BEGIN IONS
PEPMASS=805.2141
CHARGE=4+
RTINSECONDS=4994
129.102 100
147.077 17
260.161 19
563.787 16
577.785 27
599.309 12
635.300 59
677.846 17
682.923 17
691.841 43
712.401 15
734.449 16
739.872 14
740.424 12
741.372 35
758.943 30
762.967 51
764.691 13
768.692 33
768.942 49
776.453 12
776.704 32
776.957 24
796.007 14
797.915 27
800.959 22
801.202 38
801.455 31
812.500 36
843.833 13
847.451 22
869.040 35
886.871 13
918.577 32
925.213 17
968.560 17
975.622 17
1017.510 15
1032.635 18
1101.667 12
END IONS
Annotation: y1 (147.077) | y2 (260.161) | y13^2 (734.449) | y14^2 (762.967) | y15^2 (812.500) | y16^2 (869.040) | y17^2 (918.577) | y19^2 (1032.635) | y23^3 (843.833) | y26^3 (968.560) | y28^4 (776.453) | b9 (1017.510) | b10^2 (577.785) | b11^2 (635.300) | b12^2 (691.841) | b13^2 (741.372) | b14^2 (797.915) | b15^2 (847.451) | precursor-NH3^4 (800.959) | y28^4+i (776.704) | y28^4+2i (776.957) | precursor-NH3^4+i (801.202) | precursor-NH3^4+2i (801.455)
Candidate: DAKMDKSQIHDIVLVGGSTRIPKVQKLLQ
Chance of being right: 90%
PTMs: none
Molecular formula: C141H245N41O42S
Error: +8.0 ppm
Backbone bonds with an ion: 13 of 28
From protein: Heat shock 70 kDa protein cognate 4 (LOC113506423, A0A7E5WY23)
Organism: Trichoplusia ni
Measured neutral mass: 3216.827 Da
Stretches of unproven order: A2-K3, M4-K6, S7-I9, G17-L27

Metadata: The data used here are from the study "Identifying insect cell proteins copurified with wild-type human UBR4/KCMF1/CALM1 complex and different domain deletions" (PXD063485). Sample: Trichoplusia ni. Conditions of this sample: strain: High Five cells; material: purified recombinant human UBR4/KCMF1/CALM1 complex with copurified insect proteins; extract: HisTrap affinity and size-exclusion purification. Protease for the digest: Asp-N. Fragmentation: HCD; instrument: Orbitrap Exploris 480.